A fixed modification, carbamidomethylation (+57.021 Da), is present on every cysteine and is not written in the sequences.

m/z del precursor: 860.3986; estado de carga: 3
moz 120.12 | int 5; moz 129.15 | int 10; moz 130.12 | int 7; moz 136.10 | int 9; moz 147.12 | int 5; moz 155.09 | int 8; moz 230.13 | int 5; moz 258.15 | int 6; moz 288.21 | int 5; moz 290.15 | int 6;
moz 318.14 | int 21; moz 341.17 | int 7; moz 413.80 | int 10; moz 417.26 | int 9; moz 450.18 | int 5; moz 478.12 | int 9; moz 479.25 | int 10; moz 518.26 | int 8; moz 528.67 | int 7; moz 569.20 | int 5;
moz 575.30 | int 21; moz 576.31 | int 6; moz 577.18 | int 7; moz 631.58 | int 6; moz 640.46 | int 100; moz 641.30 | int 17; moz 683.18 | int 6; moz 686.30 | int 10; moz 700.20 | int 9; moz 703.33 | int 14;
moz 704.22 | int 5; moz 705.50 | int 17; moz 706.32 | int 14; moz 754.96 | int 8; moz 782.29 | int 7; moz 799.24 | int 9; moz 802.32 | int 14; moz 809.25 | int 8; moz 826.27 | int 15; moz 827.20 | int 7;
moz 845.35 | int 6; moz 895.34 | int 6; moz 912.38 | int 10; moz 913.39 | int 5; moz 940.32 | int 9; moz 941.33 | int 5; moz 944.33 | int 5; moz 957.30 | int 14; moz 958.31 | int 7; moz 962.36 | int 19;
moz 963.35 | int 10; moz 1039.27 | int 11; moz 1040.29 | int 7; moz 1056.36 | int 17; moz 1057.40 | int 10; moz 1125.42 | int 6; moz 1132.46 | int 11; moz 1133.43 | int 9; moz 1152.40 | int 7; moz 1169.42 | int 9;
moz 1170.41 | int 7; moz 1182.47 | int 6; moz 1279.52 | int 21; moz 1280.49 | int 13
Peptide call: WAPNENNMVIMPGYCVQGTVGNK
Certainty: near certain, 99%
PTMs: only the fixed ones | Elemental formula: C111H171N31O34S3 | Share of listed intensity explained: 67% | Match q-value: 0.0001 | Residues whose order the peaks leave open: W1-A2, P3-N7, G21-N22
Peak identities: imm Y (136.10), y1 (147.12), a2 (230.13), b2 (258.15), y6++ (288.21), y3 (318.14), b7++ (413.80), y4 (417.26), b8++ (479.25), y5 (518.26), y6 (575.30), y6 isotope (576.31), y12++ (640.46), y7-NH3 (686.30), y7 (703.33), y7 isotope (704.22), y8 (802.32), b14++ or b7-NH3 (809.25), b7 (826.27), b7 isotope (827.20), b8-NH3 (940.32), b8-NH3 isotope (941.33), y9-H2O (944.33), b8 (957.30), b8 isotope (958.31), y9 (962.36), y9 isotope (963.35), b9-NH3 (1039.27), b9-NH3 isotope (1040.29), b9 (1056.36), b9 isotope (1057.40), y10 (1125.42), b10 (1169.42), b10 isotope (1170.41), y11 (1182.47), y12 (1279.52), y12 isotope (1280.49)

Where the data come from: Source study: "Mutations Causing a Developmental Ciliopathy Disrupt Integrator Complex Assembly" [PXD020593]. Species listed for the study: Drosophila melanogaster and Homo sapiens. Recorded for this sample: strain: S2. Protease for the digest: trypsin. The spectra were recorded on Orbitrap Fusion. Fragments were measured at unit resolution, so match them within 0.5 m/z.